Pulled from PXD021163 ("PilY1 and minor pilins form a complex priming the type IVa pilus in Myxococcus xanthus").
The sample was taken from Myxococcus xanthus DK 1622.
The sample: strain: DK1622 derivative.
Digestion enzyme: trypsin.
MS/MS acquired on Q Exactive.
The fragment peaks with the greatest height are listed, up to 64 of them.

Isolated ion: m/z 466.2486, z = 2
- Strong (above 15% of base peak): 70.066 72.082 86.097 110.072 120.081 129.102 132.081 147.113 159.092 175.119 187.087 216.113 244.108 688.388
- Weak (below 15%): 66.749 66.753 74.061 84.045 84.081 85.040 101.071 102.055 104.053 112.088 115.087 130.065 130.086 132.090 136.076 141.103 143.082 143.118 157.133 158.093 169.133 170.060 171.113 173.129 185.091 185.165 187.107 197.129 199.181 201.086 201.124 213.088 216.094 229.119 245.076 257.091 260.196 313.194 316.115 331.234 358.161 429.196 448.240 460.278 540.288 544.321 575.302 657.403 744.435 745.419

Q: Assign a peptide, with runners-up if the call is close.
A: GWLDEAIK
Probability correct: 99%

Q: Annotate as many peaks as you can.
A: 86.097 -> L/I immonium | 216.113 -> a2 | 244.108 -> b2 | 688.388 -> y6 | 129.102 -> y1-H2O | 159.092 -> W immonium | 147.113 -> y1 | 84.081 -> K-NH3 immonium | 429.196 -> LDEA internal | 575.302 -> y5 | 316.115 -> DEA internal | 102.055 -> E immonium | 84.045 -> E-H2O immonium | 130.086 -> y1-NH3 | 260.196 -> y2 | 331.234 -> y3 | 460.278 -> y4 | 358.161 -> LDE internal

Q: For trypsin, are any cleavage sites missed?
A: It has none.

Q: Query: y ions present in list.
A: y1, y2, y3, y4, y5 and y6.